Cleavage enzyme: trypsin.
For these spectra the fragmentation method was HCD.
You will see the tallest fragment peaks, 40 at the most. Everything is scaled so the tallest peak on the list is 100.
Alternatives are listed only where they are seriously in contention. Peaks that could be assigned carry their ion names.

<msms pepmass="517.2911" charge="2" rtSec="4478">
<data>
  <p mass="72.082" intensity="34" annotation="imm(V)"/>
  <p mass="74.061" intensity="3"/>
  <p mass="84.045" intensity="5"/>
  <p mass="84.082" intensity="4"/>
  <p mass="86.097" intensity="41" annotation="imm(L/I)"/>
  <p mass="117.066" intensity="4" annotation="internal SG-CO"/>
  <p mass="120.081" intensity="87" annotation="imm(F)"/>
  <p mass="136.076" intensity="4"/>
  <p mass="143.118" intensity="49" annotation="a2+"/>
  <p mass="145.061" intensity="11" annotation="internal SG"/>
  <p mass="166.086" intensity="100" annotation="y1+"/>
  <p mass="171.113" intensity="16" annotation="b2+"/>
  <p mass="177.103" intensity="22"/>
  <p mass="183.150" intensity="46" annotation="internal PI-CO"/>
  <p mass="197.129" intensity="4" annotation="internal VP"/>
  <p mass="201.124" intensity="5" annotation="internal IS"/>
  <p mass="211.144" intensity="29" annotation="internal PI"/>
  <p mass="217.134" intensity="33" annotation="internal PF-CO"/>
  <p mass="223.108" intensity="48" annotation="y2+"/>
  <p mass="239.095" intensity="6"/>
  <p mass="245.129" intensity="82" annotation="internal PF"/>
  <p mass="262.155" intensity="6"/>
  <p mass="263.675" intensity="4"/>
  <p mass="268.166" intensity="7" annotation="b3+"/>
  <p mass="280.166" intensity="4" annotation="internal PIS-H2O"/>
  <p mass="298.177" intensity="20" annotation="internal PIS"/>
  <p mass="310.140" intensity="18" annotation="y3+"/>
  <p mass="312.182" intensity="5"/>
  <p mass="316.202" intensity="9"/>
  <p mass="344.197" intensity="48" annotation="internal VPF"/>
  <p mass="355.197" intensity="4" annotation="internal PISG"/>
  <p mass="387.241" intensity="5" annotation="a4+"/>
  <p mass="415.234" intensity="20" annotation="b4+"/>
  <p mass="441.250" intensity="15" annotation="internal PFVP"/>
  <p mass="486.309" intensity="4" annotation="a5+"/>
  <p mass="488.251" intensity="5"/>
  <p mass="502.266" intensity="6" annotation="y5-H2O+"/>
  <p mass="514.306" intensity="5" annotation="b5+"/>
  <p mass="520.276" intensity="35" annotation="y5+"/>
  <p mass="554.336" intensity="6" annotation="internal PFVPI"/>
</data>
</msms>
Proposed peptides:
#1 AVPFVPISGF (near certain, 99%)
Modified residues: none
Molecular formula: C52H76N10O12
Monoisotopic mass: 1032.5644 Da
Precursor error: +3.1 ppm
Backbone bonds with an ion: 7 of 9
Observed mass: 1032.568 Da
Termini: one end was not made by the enzyme
Order not shown by the fragments: A1-V2, P6-I7